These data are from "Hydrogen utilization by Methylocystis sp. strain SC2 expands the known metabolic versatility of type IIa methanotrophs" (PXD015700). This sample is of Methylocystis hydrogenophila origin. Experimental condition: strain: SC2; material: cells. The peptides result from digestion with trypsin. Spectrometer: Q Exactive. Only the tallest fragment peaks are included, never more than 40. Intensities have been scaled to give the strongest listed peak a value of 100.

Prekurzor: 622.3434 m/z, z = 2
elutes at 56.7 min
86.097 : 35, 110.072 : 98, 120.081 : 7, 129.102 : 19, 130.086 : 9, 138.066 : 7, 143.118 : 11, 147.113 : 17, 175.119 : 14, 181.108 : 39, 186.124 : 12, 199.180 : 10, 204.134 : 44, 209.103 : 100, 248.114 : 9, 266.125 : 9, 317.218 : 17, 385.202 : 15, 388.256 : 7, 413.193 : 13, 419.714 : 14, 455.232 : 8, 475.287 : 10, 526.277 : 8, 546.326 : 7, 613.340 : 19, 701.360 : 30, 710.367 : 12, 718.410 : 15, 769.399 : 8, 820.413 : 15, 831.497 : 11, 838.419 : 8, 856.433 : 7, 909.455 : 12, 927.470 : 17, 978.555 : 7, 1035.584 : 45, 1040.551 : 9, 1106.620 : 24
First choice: HAGFLTAASALGK
Estimated probability: 99%
Other contenders: none in contention
Intensity explained: 87%
Bond coverage: 11 of 12
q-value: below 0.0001
Ion assignments:
m/z 86.097: immonium L/I
m/z 110.072: immonium H
m/z 120.081: immonium F
m/z 129.102: y1-H2O
m/z 130.086: y1-NH3
m/z 147.113: y1
m/z 181.108: a2
m/z 186.124: y2-H2O
m/z 204.134: y2
m/z 209.103: b2
m/z 248.114: b3-H2O
m/z 266.125: b3
m/z 317.218: y3
m/z 385.202: b8++
m/z 388.256: y4
m/z 413.193: b4
m/z 419.714: b9-H2O++
m/z 455.232: b10-H2O++
m/z 475.287: y5
m/z 526.277: b5
m/z 546.326: y6
m/z 613.340: p-H2O++
m/z 718.410: y8
m/z 769.399: b8
m/z 831.497: y9
m/z 838.419: b9-H2O
m/z 856.433: b9
m/z 909.455: b10-H2O
m/z 927.470: b10
m/z 978.555: y10
m/z 1035.584: y11
m/z 1040.551: b11
m/z 1106.620: y12